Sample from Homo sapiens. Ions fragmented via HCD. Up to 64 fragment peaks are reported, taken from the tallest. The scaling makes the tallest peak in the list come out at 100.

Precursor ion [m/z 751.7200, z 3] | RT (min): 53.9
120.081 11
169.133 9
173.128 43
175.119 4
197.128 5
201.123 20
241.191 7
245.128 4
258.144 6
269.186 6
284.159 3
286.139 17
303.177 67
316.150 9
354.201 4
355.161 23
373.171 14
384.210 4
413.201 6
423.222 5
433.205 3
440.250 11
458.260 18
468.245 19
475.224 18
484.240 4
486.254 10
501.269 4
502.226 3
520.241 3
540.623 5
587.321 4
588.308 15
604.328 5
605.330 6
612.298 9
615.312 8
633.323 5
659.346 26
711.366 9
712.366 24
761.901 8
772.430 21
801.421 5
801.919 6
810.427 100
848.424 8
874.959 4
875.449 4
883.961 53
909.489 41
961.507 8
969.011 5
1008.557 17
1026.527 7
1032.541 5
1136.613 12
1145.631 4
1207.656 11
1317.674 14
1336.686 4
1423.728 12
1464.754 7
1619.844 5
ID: SLDGLFPVSEAQVHLALGDQR picked at isotope +1 (0.90)
PTMs: none
Formula: C99H158N28O32
Calculated monoisotopic mass: 2251.1597 Da
Matched intensity: 86%
Protein match: Intercellular adhesion molecule 1 (ICAM1, P05362)
Measured neutral mass: 2252.138 Da (M+1 peak)
Residues whose order the peaks leave open: S1-L2, G18-D19
Interpreted peaks: 120.08 imm. F; 169.13 int. PV-28; 173.13 a2; 175.12 y1; 197.13 int. PV; 201.12 b2; 245.13 int. FP; 284.16 int. PVS; 286.14 int. LDG; 303.18 y2; 316.15 b3; 355.16 b4-18; 373.17 b4; 413.20 int. PVSE; 433.21 int. DGLF; 458.26 a5; 468.25 b5-18; 475.22 y4; 484.24 int. PVSEA; 486.25 b5; 588.31 y5; 604.33 y11^2; 605.33 a6; 612.30 int. PVSEAQ; 615.31 b6-18; 633.32 b6; 659.35 y6; 712.37 y13^2; 761.90 y14^2; 772.43 y7; 801.42 y15-18^2; 801.92 y15-17^2; 810.43 y15^2; 874.96 y16-18^2; 875.45 y16-17^2; 883.96 y16^2; 909.49 y8; 969.01 y18^2; 1008.56 y9; 1026.53 y19^2; 1136.61 y10; 1207.66 y11; 1336.69 y12; 1423.73 y13; 1619.84 y15